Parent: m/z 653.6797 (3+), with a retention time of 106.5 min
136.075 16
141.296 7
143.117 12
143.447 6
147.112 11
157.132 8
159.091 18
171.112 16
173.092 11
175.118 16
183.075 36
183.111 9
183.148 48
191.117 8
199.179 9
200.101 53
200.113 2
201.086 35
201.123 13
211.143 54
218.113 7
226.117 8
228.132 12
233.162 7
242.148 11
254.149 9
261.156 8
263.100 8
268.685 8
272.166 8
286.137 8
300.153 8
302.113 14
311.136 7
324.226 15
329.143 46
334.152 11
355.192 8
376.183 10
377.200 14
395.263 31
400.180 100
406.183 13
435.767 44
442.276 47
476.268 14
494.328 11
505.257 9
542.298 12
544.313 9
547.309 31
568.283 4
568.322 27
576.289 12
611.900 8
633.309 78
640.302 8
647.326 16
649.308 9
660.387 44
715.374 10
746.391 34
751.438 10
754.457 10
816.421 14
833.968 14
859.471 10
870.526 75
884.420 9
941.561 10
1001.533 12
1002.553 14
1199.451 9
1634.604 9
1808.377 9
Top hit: (ac)-SAQAFWDVAAPLIAVTEK [99%]
Modified residues: acetylation on the N-terminus
Theoretical neutral mass: 1958.0149 Da
Share of listed intensity explained: 41%
Backbone bonds with an ion: 10 of 17
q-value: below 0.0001
From protein: Thiaminase-2/PQQC domain-containing protein (PTTT1_LOCUS54383, A0A8J9X9G2)
Protein positions: 2-19
Protein's organism: Phaeodactylum tricornutum
Stretches of unproven order: S1-A2, F5-A9, P11-L12, T16-E17
Identified fragments:
147.112: y1+
159.091: imm. W
173.092: a2+
183.075: b2-H2O+
201.086: b2+
242.148: VAA internal
286.137: DVA internal
311.136: b3-H2O+
324.226: PLI internal
329.143: b3+
377.200: y3+
395.263: APLI internal
400.180: b4+
435.767: y8++
476.268: y4+
494.328: PLIAV internal
547.309: y5+
660.387: y6+
870.526: y8+
941.561: y9+

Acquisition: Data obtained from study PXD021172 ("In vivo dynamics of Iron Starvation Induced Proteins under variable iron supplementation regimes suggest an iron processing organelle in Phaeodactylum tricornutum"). The analysed material came from Phaeodactylum tricornutum. Conditions of this sample: material: cells. Cleaved with trypsin. Data acquired on Q Exactive Plus.